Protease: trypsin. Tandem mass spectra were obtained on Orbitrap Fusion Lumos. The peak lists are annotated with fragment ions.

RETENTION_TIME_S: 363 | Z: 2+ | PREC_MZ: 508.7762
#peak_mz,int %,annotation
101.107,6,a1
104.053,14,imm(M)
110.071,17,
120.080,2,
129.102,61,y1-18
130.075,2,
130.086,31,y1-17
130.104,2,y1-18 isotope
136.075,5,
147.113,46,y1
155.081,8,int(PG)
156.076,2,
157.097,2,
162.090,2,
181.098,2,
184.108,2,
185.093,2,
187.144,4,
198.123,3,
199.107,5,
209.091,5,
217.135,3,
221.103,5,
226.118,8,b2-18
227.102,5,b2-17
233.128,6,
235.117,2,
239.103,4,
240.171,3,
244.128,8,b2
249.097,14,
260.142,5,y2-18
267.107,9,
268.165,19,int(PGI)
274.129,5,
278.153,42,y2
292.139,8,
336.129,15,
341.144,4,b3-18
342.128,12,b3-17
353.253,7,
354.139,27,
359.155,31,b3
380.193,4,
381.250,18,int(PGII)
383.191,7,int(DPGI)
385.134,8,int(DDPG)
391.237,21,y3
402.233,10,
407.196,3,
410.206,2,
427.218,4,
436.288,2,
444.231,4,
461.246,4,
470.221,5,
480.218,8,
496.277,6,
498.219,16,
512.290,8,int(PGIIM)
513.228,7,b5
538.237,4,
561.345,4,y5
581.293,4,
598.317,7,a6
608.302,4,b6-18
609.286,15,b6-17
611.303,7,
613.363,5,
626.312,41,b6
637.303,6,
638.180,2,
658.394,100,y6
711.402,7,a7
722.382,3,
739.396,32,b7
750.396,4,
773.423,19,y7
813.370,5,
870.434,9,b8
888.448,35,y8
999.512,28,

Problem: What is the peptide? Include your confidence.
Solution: KDDPGIIMK
Estimated confidence: almost certain

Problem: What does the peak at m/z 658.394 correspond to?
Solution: m/z 658.394, ion y6, the last 6 residues (PGIIMK), charge 1+.

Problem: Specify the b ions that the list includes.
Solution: b2, b3, b5, b6, b7 and b8.